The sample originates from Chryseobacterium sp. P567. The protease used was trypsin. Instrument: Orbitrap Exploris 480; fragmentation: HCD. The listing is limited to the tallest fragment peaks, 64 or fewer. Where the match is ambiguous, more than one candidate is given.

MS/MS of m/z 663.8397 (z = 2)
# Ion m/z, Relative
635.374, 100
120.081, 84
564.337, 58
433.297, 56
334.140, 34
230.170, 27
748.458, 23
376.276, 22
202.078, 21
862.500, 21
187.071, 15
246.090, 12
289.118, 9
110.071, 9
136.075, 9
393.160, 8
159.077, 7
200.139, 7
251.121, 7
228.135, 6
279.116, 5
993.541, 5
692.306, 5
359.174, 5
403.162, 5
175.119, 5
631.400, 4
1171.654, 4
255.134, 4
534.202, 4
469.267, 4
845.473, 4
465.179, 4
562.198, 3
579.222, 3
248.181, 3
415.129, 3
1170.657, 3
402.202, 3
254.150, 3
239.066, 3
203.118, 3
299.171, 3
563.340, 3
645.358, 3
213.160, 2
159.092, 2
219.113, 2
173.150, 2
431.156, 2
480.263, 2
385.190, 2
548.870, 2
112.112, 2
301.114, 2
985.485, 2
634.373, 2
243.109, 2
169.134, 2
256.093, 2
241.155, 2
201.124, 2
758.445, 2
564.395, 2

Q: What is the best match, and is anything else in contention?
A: DAFMNIAMGK(+229.16)
Confidence: confident

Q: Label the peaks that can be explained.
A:
376.276 → y(1)
433.297 → y(2)
564.337 → y(3)
635.374 → y(4)
748.458 → y(5)
862.500 → y(6)
993.541 → y(7)
187.071 → b(2)
334.140 → b(3)
465.179 → b(4)
579.222 → b(5)
692.306 → b(6)
845.473 → y(6)-NH3
562.198 → b(5)-NH3
159.077 → a(2)
200.139 → NI-CO internal
219.113 → AF internal
228.135 → NI internal
246.090 → MN internal
251.121 → FM-CO internal
279.116 → FM internal
299.171 → NIA internal
359.174 → MNI internal
393.160 → FMN internal
120.081 → immonium F
230.170 → cleaved tag

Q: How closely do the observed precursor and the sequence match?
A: The theoretical value, m/z 663.8410, yields a relative error of -2.0 ppm.